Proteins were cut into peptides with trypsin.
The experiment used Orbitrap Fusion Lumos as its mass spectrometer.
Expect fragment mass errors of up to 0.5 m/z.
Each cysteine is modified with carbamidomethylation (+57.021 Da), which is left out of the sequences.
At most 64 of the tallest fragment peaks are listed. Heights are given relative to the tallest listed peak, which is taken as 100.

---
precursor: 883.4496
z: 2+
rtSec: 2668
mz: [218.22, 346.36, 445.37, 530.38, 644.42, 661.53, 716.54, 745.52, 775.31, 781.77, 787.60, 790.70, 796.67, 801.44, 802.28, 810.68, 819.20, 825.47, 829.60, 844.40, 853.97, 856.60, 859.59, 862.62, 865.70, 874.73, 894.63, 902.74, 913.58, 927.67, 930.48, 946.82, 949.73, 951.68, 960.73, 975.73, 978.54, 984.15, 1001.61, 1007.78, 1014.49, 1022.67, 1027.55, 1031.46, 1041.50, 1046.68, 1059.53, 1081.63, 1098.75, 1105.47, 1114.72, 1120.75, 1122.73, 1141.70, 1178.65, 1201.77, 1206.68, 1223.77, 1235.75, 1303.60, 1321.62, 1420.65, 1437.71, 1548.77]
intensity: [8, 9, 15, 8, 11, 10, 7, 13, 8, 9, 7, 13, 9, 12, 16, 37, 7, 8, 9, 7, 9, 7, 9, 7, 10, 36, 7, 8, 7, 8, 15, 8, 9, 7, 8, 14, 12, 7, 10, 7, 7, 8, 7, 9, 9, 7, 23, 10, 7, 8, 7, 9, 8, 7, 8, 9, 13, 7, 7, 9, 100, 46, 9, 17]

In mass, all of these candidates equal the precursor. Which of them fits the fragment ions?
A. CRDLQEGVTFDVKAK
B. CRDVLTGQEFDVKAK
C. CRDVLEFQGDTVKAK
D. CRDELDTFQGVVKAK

B, that is, CRDVLTGQEFDVKAK. b and y ion matches: 14 for A, 18 for B, 13 for C and 9 for D.

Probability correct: 0.99
Peak identities: 218.22 = y2; 346.36 = y3; 445.37 = y4; 1122.73 = y10; 1235.75 = y11; 644.42 = b5; 745.52 = b6; 802.28 = b7; 930.48 = b8; 1059.53 = b9; 530.38 = b9²⁺; 1206.68 = b10; 1321.62 = b11; 661.53 = b11²⁺; 1420.65 = b12; 1548.77 = b13; 810.68 = b14²⁺; 716.54 = y13-H2O²⁺; 913.58 = b8-NH3; 1041.50 = b9-H2O; 1303.60 = b11-H2O; 1178.65 = a10; 874.73 = precursor-H2O²⁺